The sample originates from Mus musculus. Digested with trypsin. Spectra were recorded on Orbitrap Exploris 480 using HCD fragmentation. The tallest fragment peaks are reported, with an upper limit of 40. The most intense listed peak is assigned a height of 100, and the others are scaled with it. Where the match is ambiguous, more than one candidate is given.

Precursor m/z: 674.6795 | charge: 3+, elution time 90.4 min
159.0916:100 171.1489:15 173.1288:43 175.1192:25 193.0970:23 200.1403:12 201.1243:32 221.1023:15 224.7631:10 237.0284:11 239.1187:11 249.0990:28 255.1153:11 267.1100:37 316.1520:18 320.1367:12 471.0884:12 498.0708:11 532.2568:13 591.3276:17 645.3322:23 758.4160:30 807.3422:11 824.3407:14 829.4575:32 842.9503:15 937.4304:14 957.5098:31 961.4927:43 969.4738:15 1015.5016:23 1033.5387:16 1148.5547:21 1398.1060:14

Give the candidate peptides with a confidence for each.
EHAELEDLKQALLQNDR
Assignment confidence: 0.99
Alternatives: none close

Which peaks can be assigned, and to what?
  175.1192 y1+
  645.3322 y5+
  758.4160 y6+
  829.4575 y7+
  957.5098 y8+
  842.9503 y14++
  267.1100 b2+
  824.3407 b7+
  937.4304 b8+
  249.0990 b2-H2O+
  320.1367 b3-H2O+